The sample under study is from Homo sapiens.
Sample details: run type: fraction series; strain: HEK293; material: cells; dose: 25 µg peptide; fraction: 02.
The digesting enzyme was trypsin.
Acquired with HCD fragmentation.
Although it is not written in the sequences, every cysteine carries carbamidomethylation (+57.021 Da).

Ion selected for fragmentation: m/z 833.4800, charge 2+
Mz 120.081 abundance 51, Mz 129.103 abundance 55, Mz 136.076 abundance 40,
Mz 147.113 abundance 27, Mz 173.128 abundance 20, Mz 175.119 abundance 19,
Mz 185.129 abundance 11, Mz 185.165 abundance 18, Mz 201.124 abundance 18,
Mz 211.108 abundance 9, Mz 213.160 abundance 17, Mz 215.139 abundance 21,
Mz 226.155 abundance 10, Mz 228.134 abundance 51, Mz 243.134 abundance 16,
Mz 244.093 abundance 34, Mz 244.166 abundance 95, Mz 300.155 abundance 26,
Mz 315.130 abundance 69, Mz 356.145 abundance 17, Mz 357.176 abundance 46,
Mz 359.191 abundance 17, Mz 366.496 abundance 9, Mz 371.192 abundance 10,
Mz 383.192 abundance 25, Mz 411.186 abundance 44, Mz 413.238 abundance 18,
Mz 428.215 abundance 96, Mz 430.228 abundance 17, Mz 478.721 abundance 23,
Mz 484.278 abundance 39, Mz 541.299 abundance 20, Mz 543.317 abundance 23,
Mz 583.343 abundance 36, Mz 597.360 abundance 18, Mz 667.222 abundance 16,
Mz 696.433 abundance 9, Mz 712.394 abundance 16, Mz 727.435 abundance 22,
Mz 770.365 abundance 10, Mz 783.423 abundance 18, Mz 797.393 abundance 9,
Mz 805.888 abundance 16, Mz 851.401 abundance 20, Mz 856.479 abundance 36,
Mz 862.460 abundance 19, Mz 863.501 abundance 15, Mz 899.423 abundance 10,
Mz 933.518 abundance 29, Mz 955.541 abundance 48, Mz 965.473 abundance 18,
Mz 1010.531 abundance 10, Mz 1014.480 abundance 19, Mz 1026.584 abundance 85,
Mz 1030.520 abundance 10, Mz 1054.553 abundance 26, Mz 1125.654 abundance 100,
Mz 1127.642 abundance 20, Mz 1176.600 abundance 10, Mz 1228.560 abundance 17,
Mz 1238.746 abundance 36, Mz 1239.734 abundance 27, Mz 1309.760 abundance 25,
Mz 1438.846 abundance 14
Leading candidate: INEAIVAVQ(deam)AIIADPK
Est. probability: 99%
Modified residues: deamidation on Q9
Elemental formula: C75H128N18O24
Error: +6.3 ppm
Source protein: RNA transcription, translation and transport factor protein (RTRAF, Q9Y224)
Order taken from the database: I1-N2, A10-I11
Fragment assignments: y1-H2O 129.103; y1 147.113; AI internal 185.129; IV-CO internal 185.165; b2-NH3 211.108; IV internal 213.160; y2-H2O 226.155; b2 228.134; NE internal 244.093; y2 244.166; AVQ(deam) internal 300.155; NEA internal 315.130; b3 357.176; y3 359.191; AVQ(deam)A internal 371.192; b4-NH3 411.186; EAIV internal 413.238; b4 428.215; y4 430.228; b5 541.299; y5 543.317; y7 727.435; y8 856.479; y9 955.541; y10 1026.584; y11 1125.654; y12 1238.746; y13 1309.760